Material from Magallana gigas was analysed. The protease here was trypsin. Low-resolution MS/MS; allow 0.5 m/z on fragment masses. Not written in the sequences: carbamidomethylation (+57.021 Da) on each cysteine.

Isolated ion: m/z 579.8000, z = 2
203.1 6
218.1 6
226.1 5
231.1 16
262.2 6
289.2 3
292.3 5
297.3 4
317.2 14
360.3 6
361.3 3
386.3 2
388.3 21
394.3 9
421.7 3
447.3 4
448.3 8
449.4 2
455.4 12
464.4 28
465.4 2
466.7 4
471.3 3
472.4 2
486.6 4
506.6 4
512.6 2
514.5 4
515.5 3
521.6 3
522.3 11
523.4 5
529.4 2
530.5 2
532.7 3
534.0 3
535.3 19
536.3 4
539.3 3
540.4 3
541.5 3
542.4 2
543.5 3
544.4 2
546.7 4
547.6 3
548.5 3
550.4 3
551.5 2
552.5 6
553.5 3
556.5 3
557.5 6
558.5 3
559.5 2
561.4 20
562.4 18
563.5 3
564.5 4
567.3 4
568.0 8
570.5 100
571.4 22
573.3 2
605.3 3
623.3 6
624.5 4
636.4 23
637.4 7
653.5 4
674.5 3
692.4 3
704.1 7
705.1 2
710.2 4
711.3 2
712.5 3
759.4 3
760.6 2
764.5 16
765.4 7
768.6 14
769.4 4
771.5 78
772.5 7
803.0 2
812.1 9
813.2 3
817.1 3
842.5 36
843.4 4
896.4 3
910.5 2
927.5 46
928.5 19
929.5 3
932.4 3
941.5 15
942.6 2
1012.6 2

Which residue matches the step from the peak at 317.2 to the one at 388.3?
The gap comes to 71.1. The residue that fits is alanine (A), residue mass 71.0.

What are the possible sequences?
GCVAPVQTQAK, probability 0.99

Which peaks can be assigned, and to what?
218.1  b2
289.2  a3
317.2  b3
360.3  a4
388.3  b4
447.3  y4
570.5  prec-H2O 2+
674.5  y6
712.5  b7
771.5  y7
772.5  y7 isotope
842.5  y8
843.4  y8 isotope
941.5  b9 or y9
1012.6  b10